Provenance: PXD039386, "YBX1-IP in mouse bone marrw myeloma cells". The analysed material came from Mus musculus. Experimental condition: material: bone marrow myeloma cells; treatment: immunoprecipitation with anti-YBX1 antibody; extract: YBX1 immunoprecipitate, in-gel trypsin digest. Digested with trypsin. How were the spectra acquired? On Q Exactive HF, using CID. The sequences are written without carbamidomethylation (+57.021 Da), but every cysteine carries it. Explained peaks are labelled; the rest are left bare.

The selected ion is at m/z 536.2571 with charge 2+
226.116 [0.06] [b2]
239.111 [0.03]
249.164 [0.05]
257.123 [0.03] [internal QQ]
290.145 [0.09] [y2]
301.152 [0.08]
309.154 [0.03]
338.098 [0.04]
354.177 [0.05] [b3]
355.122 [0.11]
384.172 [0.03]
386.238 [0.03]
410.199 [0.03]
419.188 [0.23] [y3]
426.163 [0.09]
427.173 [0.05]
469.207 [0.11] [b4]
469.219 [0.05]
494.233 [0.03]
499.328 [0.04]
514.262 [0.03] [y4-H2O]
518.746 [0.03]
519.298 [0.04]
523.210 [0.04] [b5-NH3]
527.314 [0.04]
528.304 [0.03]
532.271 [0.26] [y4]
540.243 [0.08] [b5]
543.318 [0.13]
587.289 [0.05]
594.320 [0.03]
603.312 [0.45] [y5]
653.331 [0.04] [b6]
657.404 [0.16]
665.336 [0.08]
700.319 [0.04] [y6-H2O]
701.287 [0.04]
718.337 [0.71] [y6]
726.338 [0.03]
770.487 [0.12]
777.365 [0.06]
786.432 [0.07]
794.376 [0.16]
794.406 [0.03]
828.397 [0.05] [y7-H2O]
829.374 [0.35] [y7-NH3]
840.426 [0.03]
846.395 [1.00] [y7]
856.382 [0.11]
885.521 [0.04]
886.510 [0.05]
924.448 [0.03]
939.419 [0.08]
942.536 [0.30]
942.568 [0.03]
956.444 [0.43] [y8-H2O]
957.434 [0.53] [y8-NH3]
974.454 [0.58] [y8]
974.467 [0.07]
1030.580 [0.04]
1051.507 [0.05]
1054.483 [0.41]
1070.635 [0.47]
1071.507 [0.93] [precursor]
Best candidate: PQQDALEDR, 99%
Chemical formula: C43H70N14O18 | Explained intensity: 64% | Bond coverage: 7 of 8 | Measured neutral mass: 1070.500 Da | Cleavage: one end was not made by the enzyme